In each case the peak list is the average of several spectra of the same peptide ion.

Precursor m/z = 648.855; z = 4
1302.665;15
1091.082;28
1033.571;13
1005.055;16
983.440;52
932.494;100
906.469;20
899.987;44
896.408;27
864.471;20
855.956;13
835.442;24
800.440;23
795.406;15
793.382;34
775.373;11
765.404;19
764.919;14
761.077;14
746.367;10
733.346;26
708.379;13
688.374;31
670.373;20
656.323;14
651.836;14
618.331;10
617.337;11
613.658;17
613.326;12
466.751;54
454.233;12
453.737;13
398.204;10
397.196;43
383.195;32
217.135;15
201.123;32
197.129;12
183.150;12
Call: AVAAVNGPIAQALIGKDAK(+58.01)DQAGIDK - 60%
Peaks accounted for: y8(2+) 466.751; y6-18 613.326; y7 746.367; y14(2+) 765.404; y16-18(2+) 855.956; b10 864.471; y8 932.494; y21(2+) 1091.082

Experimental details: This sample is of Escherichia coli origin. The fragmentation method was HCD.